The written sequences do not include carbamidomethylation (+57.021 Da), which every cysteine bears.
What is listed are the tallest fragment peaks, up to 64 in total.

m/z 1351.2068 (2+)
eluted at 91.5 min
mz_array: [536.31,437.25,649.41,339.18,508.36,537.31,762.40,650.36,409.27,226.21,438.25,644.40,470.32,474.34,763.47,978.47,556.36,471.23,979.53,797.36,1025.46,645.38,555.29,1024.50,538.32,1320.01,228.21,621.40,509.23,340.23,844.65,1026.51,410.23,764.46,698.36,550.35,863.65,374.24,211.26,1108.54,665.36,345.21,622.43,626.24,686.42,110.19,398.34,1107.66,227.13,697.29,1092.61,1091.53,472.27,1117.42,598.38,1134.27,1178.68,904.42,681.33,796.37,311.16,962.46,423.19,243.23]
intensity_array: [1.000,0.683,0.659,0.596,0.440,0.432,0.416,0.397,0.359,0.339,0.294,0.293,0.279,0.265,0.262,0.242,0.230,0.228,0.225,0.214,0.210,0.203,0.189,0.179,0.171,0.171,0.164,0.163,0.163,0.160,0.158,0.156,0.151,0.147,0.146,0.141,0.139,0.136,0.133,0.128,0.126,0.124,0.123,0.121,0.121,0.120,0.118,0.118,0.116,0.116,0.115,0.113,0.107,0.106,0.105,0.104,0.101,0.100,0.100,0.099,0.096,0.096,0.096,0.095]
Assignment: LDAHVLITDLSM[Oxidation]PGDKYGDGITLIK
Reliability: very high
Modifications: oxidation on M12 | Chemical formula: C120H197N29O39S | Mass error: -2.0 ppm | Observed mass: 2700.399 Da | Residues whose order the peaks leave open: L1-H4, T8-D9, M12-D15, Y17-D19, G20-I21, T22-K25
Labelled peaks: imm H at 110.19, a4 at 409.27, b4 at 437.25, y4 at 474.34, a5 at 508.36, b5 at 536.31, b5 13C at 537.31, a6 at 621.40, y6 at 644.40, b6 at 649.41, b7 at 762.40, b7 13C at 763.47, b9 at 978.47, y9 at 979.53, b10 at 1091.53, y10 at 1107.66, b11 at 1178.68

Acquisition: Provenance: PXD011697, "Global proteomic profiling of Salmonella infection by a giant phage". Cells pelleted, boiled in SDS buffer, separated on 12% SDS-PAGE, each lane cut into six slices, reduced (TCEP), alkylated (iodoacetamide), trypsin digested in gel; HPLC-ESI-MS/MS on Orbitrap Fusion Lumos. The sample was digested using trypsin. Spectra from Orbitrap Fusion Lumos. Fragment tolerance: 0.5 m/z.